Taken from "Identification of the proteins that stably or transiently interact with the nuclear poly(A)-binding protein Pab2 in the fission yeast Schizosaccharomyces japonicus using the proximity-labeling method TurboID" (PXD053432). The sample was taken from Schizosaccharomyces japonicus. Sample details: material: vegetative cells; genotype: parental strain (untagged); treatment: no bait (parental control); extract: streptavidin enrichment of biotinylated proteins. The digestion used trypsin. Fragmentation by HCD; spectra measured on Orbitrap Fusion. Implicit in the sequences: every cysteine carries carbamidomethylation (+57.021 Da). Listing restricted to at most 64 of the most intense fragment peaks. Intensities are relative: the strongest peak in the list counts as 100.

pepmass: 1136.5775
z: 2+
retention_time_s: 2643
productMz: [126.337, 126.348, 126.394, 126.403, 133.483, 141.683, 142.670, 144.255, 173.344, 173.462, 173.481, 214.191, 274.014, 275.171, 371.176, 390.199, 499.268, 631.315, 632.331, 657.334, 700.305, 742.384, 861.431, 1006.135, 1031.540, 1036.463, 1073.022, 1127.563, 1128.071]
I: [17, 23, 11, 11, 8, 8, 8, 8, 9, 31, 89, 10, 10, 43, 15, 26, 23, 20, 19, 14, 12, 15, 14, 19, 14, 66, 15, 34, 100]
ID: KPLCPTETTAAAAVAASLEN[+0.9840]GAK
ID confidence: fairly confident, 90%
Molecular formula: C96H162N26O35S | Calculated mass: 2271.1417 Da | Cleavages seen: 6 of 22 | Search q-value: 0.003 | Species: Schizosaccharomyces japonicus | Neutral mass: 2271.140 Da | Residues the ladder does not order: K1-C4, P5-A12, A13-V14, A15-S17, L18-E19, G21-K23
Matched peaks:
y3	275.17
internal PLC	371.18
y4	390.20
b4	499.27
y6	632.33
y9	861.43
y11	1031.54
precursor-H2O²⁺	1127.56
precursor-NH3²⁺	1128.07